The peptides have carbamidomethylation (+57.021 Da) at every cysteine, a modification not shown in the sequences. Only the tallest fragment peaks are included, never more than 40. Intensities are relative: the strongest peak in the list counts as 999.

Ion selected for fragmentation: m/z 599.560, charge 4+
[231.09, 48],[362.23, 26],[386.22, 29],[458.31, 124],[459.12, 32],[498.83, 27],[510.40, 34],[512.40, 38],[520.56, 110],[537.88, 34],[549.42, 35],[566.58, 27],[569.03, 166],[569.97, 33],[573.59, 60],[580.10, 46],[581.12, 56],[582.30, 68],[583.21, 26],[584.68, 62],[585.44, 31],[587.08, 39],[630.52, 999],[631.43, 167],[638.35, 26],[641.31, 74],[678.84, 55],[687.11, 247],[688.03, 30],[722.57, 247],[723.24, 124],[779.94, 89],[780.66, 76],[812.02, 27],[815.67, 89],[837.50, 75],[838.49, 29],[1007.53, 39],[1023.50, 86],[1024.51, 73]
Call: TEMLYQAWLGGLDRPYTRPK, probability 0.99
Calculated monoisotopic mass: 2394.2154 Da
Matched intensity: 65%
Bonds covered: 8 of 19
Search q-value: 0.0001
Taxon: Trypanosoma brucei
Neutral mass: 2394.211 Da
Labelled peaks: y(11)^2 at 630.52, y(12)^2 at 687.11, y(18)^3 at 722.57, b(9)^2 at 569.03, y(12)^3 or b(4)-17 at 458.31, y(13)^3 at 520.56, y(14)^2 at 815.67, y(13)^2 at 779.94, b(8) at 1023.50, b(7) at 837.50, y(9)^2 at 573.59, b(2) at 231.09, b(7) M+1 at 838.49, b(5) at 638.35, b(3) at 362.23

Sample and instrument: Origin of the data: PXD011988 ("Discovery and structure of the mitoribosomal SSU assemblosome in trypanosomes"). Source species: Trypanosoma brucei brucei TREU927. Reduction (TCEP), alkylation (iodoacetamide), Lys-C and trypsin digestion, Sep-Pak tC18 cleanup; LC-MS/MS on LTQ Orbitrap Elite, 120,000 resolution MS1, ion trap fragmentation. Sample conditions: strain: TREU927; material: affinity-purified mitoribosomal small subunit assembly intermediate. Enzyme used for proteolysis: trypsin. Instrument | LTQ Orbitrap Elite. MS2 resolution: low (0.5 m/z tolerance).